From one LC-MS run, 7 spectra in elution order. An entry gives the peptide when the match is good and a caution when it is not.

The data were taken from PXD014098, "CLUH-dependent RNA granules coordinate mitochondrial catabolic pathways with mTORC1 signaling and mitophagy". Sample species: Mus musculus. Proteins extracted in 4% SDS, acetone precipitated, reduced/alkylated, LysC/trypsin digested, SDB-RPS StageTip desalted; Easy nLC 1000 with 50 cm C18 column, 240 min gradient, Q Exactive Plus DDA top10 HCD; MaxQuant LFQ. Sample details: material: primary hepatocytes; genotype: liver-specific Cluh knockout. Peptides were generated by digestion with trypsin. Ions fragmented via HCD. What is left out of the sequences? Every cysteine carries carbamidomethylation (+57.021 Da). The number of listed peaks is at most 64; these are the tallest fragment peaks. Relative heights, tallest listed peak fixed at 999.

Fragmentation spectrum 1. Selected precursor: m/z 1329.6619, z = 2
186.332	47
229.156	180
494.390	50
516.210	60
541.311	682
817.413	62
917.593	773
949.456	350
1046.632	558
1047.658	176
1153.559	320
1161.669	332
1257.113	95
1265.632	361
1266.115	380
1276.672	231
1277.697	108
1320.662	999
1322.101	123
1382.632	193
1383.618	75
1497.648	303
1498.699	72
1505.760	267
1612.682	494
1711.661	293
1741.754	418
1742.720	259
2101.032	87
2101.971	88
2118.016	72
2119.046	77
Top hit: IVRGDQPGASGDNDDDEPPPLPRLK
Chance of being right: 90%
Could also be: -
Precursor mass error: +1.8 ppm | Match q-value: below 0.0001 | Organism: Mus musculus
What each peak is:
- 541.31: b5
- 917.59: y8
- 1046.63: y9
- 1153.56: b12
- 1161.67: y10
- 1276.67: y11
- 1320.66: prec-H2O²⁺
- 1382.63: b14
- 1497.65: b15
- 1505.76: y13
- 1612.68: b16
- 1741.75: b17
- 2118.02: y20

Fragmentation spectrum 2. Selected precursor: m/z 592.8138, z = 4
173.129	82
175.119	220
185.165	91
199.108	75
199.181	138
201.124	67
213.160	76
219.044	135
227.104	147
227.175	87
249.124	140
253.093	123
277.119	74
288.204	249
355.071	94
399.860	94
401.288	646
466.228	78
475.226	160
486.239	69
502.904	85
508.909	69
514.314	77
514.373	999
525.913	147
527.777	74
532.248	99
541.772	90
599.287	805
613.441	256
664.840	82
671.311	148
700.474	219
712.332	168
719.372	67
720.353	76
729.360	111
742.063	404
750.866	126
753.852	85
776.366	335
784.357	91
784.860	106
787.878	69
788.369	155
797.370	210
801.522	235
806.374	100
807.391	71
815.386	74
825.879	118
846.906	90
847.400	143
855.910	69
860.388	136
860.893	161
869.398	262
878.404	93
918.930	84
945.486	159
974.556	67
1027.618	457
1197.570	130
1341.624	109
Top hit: GSPESRLSFQHDPETSVLILR
Chance of being right: 90%
Could also be: -
Precursor mass error: +3.3 ppm | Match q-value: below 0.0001 | Organism: Mus musculus
What each peak is:
- 173.13: internal LS-CO
- 175.12: y1
- 185.17: internal VL-CO
- 199.11: internal PE-CO
- 199.18: internal LI-CO
- 201.12: internal LS
- 213.16: internal VL
- 227.10: internal PE
- 227.18: internal LI
- 253.09: internal HD
- 288.20: y2
- 401.29: y3
- 514.31: y9²⁺
- 514.37: y4
- 613.44: y5
- 671.31: b12²⁺
- 700.47: y6
- 742.06: y19³⁺
- 784.36: b14²⁺
- 784.86: b14²⁺+i
- 801.52: y7
- 825.88: b15-H2O²⁺
- 869.40: b16-H2O²⁺
- 878.40: b16²⁺
- 918.93: b17-H2O²⁺
- 1027.62: y9
- 1341.62: b12

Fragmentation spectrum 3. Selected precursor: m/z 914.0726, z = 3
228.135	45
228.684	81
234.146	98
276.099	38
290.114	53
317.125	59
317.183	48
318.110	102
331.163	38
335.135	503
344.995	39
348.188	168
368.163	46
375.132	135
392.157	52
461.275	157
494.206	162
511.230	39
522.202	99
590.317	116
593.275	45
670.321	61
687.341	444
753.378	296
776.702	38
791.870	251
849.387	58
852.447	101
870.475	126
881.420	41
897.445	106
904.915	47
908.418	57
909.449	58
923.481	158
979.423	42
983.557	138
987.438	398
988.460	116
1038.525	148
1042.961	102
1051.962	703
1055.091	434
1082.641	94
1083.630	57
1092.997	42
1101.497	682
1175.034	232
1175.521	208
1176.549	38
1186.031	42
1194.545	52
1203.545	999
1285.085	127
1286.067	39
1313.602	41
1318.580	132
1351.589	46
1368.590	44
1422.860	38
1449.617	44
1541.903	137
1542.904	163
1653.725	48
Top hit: NGYGFVEFEDSRDADDAVYELNSK
Chance of being right: 99%
Could also be: -
Precursor mass error: +0.9 ppm | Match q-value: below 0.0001 | Organism: Mus musculus
What each peak is:
- 228.14: internal LN
- 234.15: y2
- 317.13: b3-H2O
- 318.11: b3-NH3
- 331.16: y3-NH3
- 335.14: b3
- 348.19: y3
- 368.16: internal YGF
- 375.13: b4-NH3
- 392.16: b4
- 461.28: y4
- 522.20: b5-NH3
- 590.32: y5
- 753.38: y6
- 791.87: y14²⁺
- 849.39: y15²⁺
- 852.45: y7
- 923.48: y8
- 987.44: y17²⁺
- 1038.53: y9
- 1042.96: y18-H2O²⁺
- 1051.96: y18²⁺
- 1093.00: y19-NH3²⁺
- 1101.50: y19²⁺
- 1175.03: y20²⁺
- 1194.55: y21-H2O²⁺
- 1203.55: y21²⁺
- 1285.09: y22²⁺
- 1313.60: y23²⁺

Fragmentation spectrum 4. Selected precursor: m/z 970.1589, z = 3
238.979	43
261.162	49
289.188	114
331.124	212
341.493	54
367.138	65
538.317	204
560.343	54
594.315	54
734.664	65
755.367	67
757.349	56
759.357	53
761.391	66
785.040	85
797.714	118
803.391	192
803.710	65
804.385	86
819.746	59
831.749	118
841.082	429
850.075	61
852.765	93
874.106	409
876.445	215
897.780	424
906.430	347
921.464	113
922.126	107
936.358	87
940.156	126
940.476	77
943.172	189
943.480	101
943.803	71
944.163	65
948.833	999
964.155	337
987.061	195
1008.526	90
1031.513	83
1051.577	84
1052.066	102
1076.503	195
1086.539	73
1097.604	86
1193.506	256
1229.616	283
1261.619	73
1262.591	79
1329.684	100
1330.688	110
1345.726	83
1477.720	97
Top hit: M(+15.99)REVCDEVRAHLLADMAHISGLVAAK
Chance of being right: 60%
Could also be: -
What each peak is:
- 289.19: y3
- 804.39: b13-H2O²⁺
- 906.43: b15²⁺
- 936.36: b7
- 948.83: prec-CH4SO³⁺
- 964.16: prec-H2O³⁺
- 987.06: y19²⁺
- 1051.58: y20²⁺
- 1097.60: y11

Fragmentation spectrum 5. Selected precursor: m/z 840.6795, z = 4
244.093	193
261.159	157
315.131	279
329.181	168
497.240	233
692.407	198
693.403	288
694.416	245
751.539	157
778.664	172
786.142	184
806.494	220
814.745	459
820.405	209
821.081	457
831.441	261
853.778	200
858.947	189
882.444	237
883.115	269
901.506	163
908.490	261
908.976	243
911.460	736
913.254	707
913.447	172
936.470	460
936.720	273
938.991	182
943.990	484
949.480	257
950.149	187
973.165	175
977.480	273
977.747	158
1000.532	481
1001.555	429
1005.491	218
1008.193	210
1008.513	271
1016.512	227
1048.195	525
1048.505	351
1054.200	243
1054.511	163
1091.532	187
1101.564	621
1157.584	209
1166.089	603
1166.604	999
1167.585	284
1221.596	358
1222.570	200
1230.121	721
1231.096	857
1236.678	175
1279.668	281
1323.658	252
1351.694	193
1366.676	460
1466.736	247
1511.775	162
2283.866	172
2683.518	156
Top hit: TVQDALSSVQESDIAVVARGWMDNHFRSLK
Chance of being right: 90%
Could also be: -
Precursor mass error: +4.8 ppm | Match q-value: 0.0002 | Organism: Mus musculus
What each peak is:
- 315.13: internal QDA
- 329.18: b3
- 497.24: b5-H2O
- 820.41: y21³⁺
- 858.95: y14²⁺
- 882.44: y23³⁺
- 901.51: y7
- 908.49: y15²⁺
- 911.46: y24³⁺
- 943.99: y16²⁺
- 1000.53: y17²⁺
- 1005.49: b20-NH3²⁺
- 1016.51: y8
- 1101.56: y19²⁺
- 1157.58: y20-NH3²⁺
- 1166.09: y20²⁺
- 1221.60: b23-NH3²⁺
- 1230.12: b23²⁺
- 1279.67: y22²⁺
- 1366.68: y24²⁺

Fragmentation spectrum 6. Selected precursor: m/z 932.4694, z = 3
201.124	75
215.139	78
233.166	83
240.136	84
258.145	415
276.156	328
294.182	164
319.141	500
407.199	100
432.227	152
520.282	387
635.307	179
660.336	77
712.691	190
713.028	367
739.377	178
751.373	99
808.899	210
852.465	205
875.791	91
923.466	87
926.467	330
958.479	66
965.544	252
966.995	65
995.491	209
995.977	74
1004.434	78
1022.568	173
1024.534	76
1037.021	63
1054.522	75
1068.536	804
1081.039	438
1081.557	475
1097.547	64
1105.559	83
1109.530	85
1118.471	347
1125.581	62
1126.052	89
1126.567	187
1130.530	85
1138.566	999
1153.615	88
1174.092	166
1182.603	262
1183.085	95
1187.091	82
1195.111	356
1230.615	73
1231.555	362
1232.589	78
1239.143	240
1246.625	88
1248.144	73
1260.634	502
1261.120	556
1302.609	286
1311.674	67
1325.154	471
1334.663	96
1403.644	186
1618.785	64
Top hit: NGFLLDGFPRTVRQAEMLDDLMEK
Chance of being right: 90%
Could also be: -
Precursor mass error: +2.9 ppm | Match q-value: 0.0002 | Organism: Mus musculus
What each peak is:
- 201.12: internal TV
- 258.15: y2-H2O
- 276.16: y2
- 319.14: b3
- 407.20: y3
- 432.23: b4
- 520.28: y4
- 635.31: y5
- 660.34: b6
- 926.47: prec-H2O³⁺
- 958.48: b17-NH3²⁺
- 967.00: b17²⁺
- 1068.54: y18²⁺
- 1081.04: b19²⁺
- 1126.05: y19²⁺
- 1138.57: b20²⁺
- 1174.09: y20-NH3²⁺
- 1182.60: y20²⁺
- 1195.11: b21²⁺
- 1230.62: y21-NH3²⁺
- 1239.14: y21²⁺
- 1260.63: b22²⁺
- 1325.15: b23²⁺

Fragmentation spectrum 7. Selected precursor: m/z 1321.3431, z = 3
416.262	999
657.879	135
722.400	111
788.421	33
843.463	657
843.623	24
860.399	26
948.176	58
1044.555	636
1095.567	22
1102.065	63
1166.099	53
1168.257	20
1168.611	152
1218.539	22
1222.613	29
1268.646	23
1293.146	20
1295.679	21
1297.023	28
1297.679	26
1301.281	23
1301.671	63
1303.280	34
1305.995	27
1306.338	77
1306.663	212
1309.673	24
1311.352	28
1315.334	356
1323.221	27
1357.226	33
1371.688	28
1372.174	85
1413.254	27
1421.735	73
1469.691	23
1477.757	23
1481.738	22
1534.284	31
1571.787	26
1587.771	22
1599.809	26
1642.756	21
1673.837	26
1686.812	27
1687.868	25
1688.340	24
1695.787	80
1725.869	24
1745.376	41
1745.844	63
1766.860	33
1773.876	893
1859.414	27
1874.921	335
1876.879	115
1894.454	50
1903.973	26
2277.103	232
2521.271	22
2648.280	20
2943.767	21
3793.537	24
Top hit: TGTAEMSSILEERILGADTSVDLEETGRVLSIGDGIAR
Chance of being right: 90%
Could also be: -
Precursor mass error: +3.1 ppm | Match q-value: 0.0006 | Organism: Mus musculus
What each peak is:
- 416.26: y4
- 657.88: y13²⁺
- 722.40: y14²⁺
- 788.42: y8
- 843.46: y16²⁺
- 1044.56: y20²⁺
- 1102.07: y21²⁺
- 1166.10: y23²⁺
- 1222.61: y24²⁺
- 1268.65: y36³⁺
- 1315.33: prec-H2O³⁺
- 1357.23: y26²⁺
- 1413.25: y27-NH3²⁺
- 1421.74: y27²⁺
- 1477.76: y28-NH3²⁺
- 1481.74: b28²⁺
- 1534.28: y29-NH3²⁺
- 1587.77: b30²⁺
- 1687.87: b32²⁺
- 1773.88: b34²⁺
- 1874.92: b18
- 1894.45: b37²⁺
- 2277.10: b22
- 2648.28: b25